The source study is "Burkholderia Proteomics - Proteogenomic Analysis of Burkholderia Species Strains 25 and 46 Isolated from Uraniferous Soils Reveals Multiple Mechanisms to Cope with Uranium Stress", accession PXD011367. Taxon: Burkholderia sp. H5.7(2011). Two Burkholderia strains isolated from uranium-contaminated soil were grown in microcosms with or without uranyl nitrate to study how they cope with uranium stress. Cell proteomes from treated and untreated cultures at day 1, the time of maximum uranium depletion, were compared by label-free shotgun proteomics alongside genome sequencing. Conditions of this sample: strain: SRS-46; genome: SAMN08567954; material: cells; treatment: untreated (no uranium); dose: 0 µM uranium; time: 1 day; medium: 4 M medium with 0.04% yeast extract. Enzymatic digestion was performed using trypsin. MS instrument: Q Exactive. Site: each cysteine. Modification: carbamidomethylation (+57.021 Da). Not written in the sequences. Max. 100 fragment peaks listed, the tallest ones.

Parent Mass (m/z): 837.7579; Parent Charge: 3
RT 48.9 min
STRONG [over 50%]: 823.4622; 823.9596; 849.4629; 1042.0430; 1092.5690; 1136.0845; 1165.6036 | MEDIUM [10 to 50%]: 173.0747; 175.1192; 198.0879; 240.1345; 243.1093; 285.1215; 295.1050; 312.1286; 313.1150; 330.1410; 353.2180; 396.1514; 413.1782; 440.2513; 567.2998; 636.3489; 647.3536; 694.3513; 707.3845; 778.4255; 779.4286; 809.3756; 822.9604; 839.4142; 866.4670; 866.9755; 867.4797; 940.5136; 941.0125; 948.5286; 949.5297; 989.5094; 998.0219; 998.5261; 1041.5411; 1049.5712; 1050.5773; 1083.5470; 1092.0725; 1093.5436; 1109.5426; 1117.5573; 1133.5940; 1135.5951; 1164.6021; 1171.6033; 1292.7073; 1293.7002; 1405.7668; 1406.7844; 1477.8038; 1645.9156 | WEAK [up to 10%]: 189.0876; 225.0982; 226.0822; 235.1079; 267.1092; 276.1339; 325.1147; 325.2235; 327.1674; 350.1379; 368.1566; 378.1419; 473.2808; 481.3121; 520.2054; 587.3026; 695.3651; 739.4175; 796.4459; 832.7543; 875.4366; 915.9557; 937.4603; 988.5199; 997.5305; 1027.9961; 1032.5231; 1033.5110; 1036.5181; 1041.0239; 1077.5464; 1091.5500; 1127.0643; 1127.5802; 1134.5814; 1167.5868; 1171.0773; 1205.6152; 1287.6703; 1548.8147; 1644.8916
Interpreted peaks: y(1)+ +R 175.1192; y(4)+ +NIA 473.2808; y(5)+ +Y 636.3489; y(6)+ +A 707.3845; y(7)+ +A 778.4255; y(8)+ +A 849.4629; y(9)+ +V 948.5286; y(10)+ +T 1049.5712; y(11)+ +D 1164.6021; y(12)+ +K 1292.7073; y(13)+ +I 1405.7668; y(16)+ +PAA 1644.8916; y(16)++ 822.9604; y(17)++ +S 866.4670; y(19)++ +DF 997.5305; y(20)++ +S 1041.0239; y(21)++ +T 1091.5500; b(3)+ +GNA 243.1093; b(4)+ +S 330.1410; y(19)-H2O++ 988.5199; y(20)-NH3++ 1032.5231; b(3)-H2O+ 225.0982; b(3)-NH3+ 226.0822; b(4)-H2O+ 312.1286; b(4)-NH3+ 313.1150; b(5)-H2O+ 413.1782; internal PAA 240.1345; internal SPAA 327.1674; internal SDF 350.1379; internal PAAI 353.2180; internal PAAIK 481.3121; y(7)+ iso1 779.4286; y(9)+ iso1 949.5297
Peptide call: GNASTSDFSPAAIKDTVAAAYNIAR (98%)
Modifications: none
Chemical formula: C108H171N31O38
Bond coverage: 17 of 24
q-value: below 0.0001
Precursor neutral mass: 2510.252 Da
Order not shown by the fragments: G1-A3, D7-F8, P10-A12, N22-A24